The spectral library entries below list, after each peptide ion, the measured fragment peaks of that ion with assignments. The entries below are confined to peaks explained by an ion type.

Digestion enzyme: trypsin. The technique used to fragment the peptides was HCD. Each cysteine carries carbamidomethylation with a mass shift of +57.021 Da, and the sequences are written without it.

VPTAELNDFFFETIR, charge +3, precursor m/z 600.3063
158.092   3.8 y(1)-NH3 / 169.134   1.8 a(2) / 173.092   2.2 TA internal / 175.119   19.1 y(1) / 187.144   4.8 TI-CO internal / 197.129   3.7 b(2) / 215.138   4.2 TI internal / 230.077   2.0 ND internal
249.124   6.5 FE-CO internal / 252.133   4.6 PTA-H2O internal / 267.149   11.5 FF-CO internal / 270.144   5.3 PTA internal / 271.177   4.6 y(2)-NH3 / 277.117   6.9 FE internal / 288.202   5.4 y(2) / 295.145   6.3 FF internal
298.176   2.1 b(3) / 324.179   1.9 y(5)-H2O 2+ / 333.186   2.2 y(5) 2+ / 343.161   2.2 LND internal / 360.156   4.2 FET-H2O internal / 369.214   5.6 b(4) / 372.224   1.8 y(3)-NH3 / 378.166   2.2 FET internal
389.250   30.0 y(3) / 399.187   17.0 PTAE internal / 470.261   2.3 a(5) / 498.256   18.9 b(5) / 500.284   8.6 y(4)-H2O / 512.272   9.0 PTAEL internal / 518.293   49.7 y(4) / 583.343   5.1 a(6)
611.340   7.7 b(6) / 626.316   4.8 PTAELN internal / 647.351   3.8 y(5)-H2O / 665.361   100.0 y(5) / 725.387   6.9 b(7) / 812.428   63.3 y(6) / 840.408   54.0 b(8) / 959.496   6.9 y(7)
987.480   6.6 b(9) / 1074.538   1.8 y(8)
Estimated probability: 99%

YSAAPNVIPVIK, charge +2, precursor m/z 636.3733
147.112   16.0 y(1) / 159.076   4.2 SA internal / 169.135   3.7 PV-CO internal / 197.128   17.8 PV internal / 212.103   20.7 PN internal / 223.108   19.5 a(2) / 230.113   6.2 SAA internal / 233.091   47.9 b(2)-H2O
251.103   23.4 b(2) / 260.196   15.0 y(2) / 304.129   84.7 b(3)-H2O / 310.213   4.1 VIP internal / 311.172   39.4 PNV internal / 322.140   36.5 b(3) / 365.183   5.3 a(4) / 393.177   4.5 b(4)
423.300   3.7 IPVI internal / 424.254   16.2 PNVI internal / 440.285   30.0 y(8) 2+ / 456.318   100.0 y(4) / 569.403   12.7 y(5) / 782.511   7.2 y(7) / 879.564   67.9 y(8) / 950.609   4.8 y(9)
1021.647   8.6 y(10)
Estimated probability: 99%